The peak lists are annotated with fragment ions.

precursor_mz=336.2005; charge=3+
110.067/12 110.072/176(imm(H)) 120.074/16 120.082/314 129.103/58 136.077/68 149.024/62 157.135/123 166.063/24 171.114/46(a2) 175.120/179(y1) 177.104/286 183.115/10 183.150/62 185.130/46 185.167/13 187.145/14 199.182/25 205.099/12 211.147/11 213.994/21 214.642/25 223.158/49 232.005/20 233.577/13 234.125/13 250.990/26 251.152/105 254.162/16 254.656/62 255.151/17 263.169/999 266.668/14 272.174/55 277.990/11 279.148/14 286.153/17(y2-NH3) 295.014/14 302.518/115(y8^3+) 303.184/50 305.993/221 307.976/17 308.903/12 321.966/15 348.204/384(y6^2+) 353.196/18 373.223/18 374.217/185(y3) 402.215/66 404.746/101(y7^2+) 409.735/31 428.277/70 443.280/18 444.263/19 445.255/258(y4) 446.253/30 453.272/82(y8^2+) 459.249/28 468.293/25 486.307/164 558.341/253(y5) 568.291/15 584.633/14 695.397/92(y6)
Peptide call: TPLHLAAQR
Match confidence: 0.99
Close rivals: none close
Chemical formula: C44H75N15O12
Monoisotopic mass: 1005.5720 Da
Mass error: +7.6 ppm
Share of listed intensity explained: 35%
Cleavages seen: 7 of 8

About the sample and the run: Sample source (organism): Homo sapiens. Protease: trypsin. Fragment ions were generated by HCD.